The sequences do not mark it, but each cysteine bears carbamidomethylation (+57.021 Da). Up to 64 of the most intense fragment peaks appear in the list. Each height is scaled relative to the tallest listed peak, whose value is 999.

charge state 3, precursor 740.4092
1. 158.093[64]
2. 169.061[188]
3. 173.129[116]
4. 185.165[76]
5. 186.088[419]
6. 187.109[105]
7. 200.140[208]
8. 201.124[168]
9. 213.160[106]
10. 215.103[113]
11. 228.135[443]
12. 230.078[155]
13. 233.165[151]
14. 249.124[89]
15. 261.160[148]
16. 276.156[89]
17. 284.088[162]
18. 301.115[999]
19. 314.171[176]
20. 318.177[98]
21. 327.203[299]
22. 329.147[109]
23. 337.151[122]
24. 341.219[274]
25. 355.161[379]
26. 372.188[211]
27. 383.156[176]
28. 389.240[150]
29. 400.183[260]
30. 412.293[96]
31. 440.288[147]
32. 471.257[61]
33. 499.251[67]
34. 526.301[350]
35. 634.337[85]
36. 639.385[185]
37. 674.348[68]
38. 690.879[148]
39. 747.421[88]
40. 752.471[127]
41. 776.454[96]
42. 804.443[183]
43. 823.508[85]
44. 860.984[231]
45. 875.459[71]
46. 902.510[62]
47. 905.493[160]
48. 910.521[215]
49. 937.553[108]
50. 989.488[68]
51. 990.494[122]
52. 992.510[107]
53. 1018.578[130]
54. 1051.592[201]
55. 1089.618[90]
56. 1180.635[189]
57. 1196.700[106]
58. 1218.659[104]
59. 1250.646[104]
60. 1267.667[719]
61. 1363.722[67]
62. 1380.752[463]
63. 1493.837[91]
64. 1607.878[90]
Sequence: ANDVVLNILSENNALLHLEK (firm, 99%)
Elemental formula: C97H163N27O32; Calculated mass: 2218.1957 Da; Cleavages seen: 17 of 19; Species: Photorhabdus laumondii; Order taken from the database: A1-N2, E19-K20
Annotated peaks: 276.156 (y2), 389.240 (y3), 526.301 (y4), 639.385 (y5), 752.471 (y6), 823.508 (y7), 937.553 (y8), 1051.592 (y9), 1180.635 (y10), 1267.667 (y11), 634.337 (y11(2+)), 1380.752 (y12), 690.879 (y12(2+)), 1493.837 (y13), 747.421 (y13(2+)), 1607.878 (y14), 804.443 (y14(2+)), 860.984 (y15(2+)), 910.521 (y16(2+)), 186.088 (b2), 301.115 (b3), 400.183 (b4), 499.251 (b5), 1250.646 (y11-NH3), 1363.722 (y12-NH3), 169.061 (b2-NH3), 284.088 (b3-NH3), 383.156 (b4-NH3), 158.093 (a2), 372.188 (a4), 471.257 (a5), 173.129 (LS-CO internal), 185.165 (VL-CO internal), 187.109 (DV-CO internal), 200.140 (LN-CO internal), 201.124 (LS internal), 213.160 (VL internal), 215.103 (DV internal), 228.135 (LN internal), 230.078 (ND internal), 314.171 (DVV internal), 327.203 (VLN internal), 329.147 (NDV internal), 341.219 (LNI internal), 440.288 (VLNI internal)

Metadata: The sample was obtained from Photorhabdus laumondii. For digestion, trypsin was used. MS instrument: Q Exactive.